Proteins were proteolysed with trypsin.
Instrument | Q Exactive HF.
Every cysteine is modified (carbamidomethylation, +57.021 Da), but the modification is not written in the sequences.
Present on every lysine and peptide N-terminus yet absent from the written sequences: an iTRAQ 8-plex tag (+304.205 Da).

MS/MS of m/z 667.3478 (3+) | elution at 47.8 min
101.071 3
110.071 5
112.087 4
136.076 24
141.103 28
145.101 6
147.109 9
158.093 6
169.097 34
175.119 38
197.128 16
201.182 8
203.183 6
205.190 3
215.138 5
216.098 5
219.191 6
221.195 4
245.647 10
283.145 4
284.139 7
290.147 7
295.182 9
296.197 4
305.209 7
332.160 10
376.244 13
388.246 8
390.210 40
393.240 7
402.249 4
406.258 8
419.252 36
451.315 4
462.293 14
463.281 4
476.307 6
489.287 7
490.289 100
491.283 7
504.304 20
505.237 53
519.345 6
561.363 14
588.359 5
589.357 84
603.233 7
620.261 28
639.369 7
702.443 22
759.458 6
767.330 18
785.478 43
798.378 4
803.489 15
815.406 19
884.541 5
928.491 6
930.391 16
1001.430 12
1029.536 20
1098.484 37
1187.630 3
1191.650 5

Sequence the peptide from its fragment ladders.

The neutral mass calculated from the precursor m/z 667.3478 and charge 3+ is 1999.022 Da.

y series, read from the C-terminus, beginning at water plus a proton (19.018):
y1 175.119: +156.101 = R
y3 390.210: +215.091 = a gap (could be N + T, or Q + S, in either order)
y4 505.237: +115.027 = D
y5 620.261: +115.024 = a gap consistent with D
y6 767.330: +147.069 = F
y7 930.391: +163.061 = Y
y8 1001.430: +71.039 = A
y9 1098.484: +97.054 = P
Gap between the last y ion and the whole peptide (MH+): 901.54 = an open gap

With a proton (1.007) as the starting point, the b ladder from the N-terminus reads:
b1 419.252: +418.245 = N with the terminal +304.21
b2 490.289: +71.037 = A
b3 589.357: +99.068 = V
b4 702.443: +113.086 = L/I
b5 803.489: +101.046 = T

Joining the ladders at b 803.489 and y 1098.484: 99.06 = V

From these steps alone: NAVLTVPAYF<115.024>D<215.091>R. Mass does not tell L from I, so L stands for either.

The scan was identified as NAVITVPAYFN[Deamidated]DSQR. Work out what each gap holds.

115.024 Da is N[Deamidated], whose residues add up to 115.027.
215.091 Da is SQ, whose residues add up to 215.091.
The whole peptide comes to 1999.032 Da, against 1999.022 measured.

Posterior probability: 99%
Ions assigned: 101.071 Q immonium; 112.087 R-NH3 immonium; 136.076 Y immonium; 141.103 int PA-CO; 158.093 y1-NH3; 169.097 int PA; 175.119 y1; 197.128 int VP; 215.138 int IT; 216.098 int SQ; 305.209 whole tag; 332.160 int PAY; 390.210 y3; 419.252 b1; 462.293 a2; 490.289 b2; 505.237 y4; 561.363 a3; 589.357 b3; 603.233 y5-NH3; 620.261 y5; 702.443 b4; 767.330 y6; 785.478 b5-H2O; 803.489 b5; 884.541 b6-H2O; 930.391 y7; 1001.430 y8; 1098.484 y9